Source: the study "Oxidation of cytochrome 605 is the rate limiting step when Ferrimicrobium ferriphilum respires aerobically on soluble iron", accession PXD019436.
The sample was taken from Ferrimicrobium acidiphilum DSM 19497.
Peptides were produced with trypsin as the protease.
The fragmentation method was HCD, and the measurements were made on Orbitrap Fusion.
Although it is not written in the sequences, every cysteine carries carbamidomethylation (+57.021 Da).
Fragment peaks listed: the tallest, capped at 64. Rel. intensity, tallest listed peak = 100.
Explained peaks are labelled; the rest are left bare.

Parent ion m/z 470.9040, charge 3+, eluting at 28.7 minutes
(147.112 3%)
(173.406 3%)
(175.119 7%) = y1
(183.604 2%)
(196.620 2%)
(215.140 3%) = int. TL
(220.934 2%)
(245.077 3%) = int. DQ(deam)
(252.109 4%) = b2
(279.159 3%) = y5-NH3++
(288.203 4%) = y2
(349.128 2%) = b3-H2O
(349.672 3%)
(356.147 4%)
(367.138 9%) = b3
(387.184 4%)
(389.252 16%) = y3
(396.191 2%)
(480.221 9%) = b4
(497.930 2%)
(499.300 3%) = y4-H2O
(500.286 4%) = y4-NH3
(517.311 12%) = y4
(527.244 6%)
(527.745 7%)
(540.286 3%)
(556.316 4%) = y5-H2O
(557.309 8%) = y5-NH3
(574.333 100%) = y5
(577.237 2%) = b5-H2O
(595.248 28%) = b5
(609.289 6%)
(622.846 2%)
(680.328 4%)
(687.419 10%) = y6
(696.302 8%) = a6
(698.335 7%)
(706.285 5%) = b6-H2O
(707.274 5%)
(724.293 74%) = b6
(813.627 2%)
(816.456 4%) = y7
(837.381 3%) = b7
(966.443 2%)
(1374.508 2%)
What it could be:
* HNDLDQ(deam)IGQTLR - 99%
Mods: deamidation on Q6; Error: +0.2 ppm; Backbone bonds with an ion: 10 of 11; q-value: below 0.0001; Source protein: Alanine--tRNA ligase (alaS, A0A0D8FXD1); Location: 72-83; Taxon: Ferrimicrobium acidiphilum; Observed mass: 1409.690 Da; Order taken from the database: H1-N2